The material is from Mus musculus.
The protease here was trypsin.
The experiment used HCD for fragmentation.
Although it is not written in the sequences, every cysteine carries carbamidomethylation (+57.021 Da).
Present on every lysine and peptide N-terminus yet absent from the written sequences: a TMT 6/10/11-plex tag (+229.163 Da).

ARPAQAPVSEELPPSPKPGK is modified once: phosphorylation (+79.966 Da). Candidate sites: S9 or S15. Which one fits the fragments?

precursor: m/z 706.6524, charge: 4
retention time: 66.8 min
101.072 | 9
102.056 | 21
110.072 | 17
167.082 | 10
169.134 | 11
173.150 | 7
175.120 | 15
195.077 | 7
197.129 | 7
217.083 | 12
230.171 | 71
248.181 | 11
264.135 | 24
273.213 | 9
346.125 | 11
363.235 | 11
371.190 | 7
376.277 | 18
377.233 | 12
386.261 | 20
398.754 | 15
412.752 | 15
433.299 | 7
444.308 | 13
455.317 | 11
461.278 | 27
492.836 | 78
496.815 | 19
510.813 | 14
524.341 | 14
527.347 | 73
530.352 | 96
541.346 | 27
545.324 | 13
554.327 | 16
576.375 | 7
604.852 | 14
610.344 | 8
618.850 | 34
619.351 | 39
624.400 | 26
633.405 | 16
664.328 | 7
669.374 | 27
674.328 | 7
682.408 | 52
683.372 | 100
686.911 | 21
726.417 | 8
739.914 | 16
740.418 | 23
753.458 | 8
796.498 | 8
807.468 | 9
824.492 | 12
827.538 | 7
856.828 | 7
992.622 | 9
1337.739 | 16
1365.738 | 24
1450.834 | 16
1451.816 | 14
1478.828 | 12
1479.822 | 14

Answer: S15 (ARPAQAPVSEELPPS[Phospho]PKPGK). Evidence: b10^2 at 618.850, b11^2 at 683.372 and b11 at 1365.738. Fits S15. Does not fit S9.

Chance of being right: 99%
Peak labels:
* 101.072 = imm(Q)
* 102.056 = imm(E)
* 169.134 = internal-PV-CO
* 197.129 = internal-PV
* 217.083 = internal-SE
* 230.171 = whole tag
* 273.213 = a1
* 346.125 = internal-SEE
* 376.277 = y1
* 377.233 = b5^2
* 412.752 = b6^2
* 433.299 = y2
* 444.308 = y4^2
* 455.317 = internal-PK
* 461.278 = b7^2
* 492.836 = y5^2
* 510.813 = b8^2
* 527.347 = y6-H3PO4^2
* 530.352 = y3
* 545.324 = b9-H2O^2
* 554.327 = b9^2
* 618.850 = b10^2
* 619.351 = b10^2+i
* 624.400 = y8-H3PO4^2
* 683.372 = b11^2
* 739.914 = b12^2
* 740.418 = b12^2+i
* 753.458 = b5
* 796.498 = a6
* 807.468 = b6-NH3
* 824.492 = b6
* 1337.739 = a11
* 1365.738 = b11
* 1450.834 = a12
* 1478.828 = b12
* 1479.822 = b12+i